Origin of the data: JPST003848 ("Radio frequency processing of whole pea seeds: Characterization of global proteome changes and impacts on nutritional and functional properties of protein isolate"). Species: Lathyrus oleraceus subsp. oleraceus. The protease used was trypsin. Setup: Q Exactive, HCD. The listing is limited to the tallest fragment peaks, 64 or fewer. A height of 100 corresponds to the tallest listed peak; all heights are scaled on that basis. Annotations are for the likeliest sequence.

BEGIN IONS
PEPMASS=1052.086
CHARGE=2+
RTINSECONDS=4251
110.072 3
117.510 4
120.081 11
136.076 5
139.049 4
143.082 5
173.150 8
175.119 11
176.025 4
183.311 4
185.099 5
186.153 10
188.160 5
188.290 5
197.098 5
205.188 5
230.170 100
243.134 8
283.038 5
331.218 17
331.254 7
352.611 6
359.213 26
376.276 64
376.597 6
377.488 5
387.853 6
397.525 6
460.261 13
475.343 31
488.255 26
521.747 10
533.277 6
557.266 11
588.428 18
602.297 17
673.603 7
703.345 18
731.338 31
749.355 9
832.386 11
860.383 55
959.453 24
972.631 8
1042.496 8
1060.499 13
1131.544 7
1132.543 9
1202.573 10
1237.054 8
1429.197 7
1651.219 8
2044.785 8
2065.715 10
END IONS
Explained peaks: y1 at 376.276, y2 at 475.343, y3 at 588.428, y7 at 972.631, b1 at 359.213, b2 at 488.255, b3 at 602.297, b4 at 731.338, b5 at 860.383, b6 at 959.453, b7 at 1060.499, b8 at 1131.544, b9 at 1202.573, b7-H2O at 1042.496, a1 at 331.218, a2 at 460.261, a4 at 703.345, a5 at 832.386, internal-AA at 143.082, internal-EL at 243.134, cleaved tag at 230.170, b8+i at 1132.543
ID: [TMT6plex]-EENEEVTAAAELLVK[TMT6plex]
Confidence: very high
Alternatives: -
Mods: a TMT 6/10/11-plex tag on the N-terminus and a TMT 6/10/11-plex tag on K15
Elemental formula: C86[13C]8H157N19[15N]2O32
Calculated monoisotopic mass: 2102.1513 Da
Share of listed intensity explained: 71%
Cleavages seen: 12 of 14
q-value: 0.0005
Source protein: Ran-binding protein 1 c (KIW84_012648, A0A9D5BI24)
Location: 160-174
Protein's organism: Pisum sativum
Observed mass: 2102.157 Da
Stretches of unproven order: A10-L12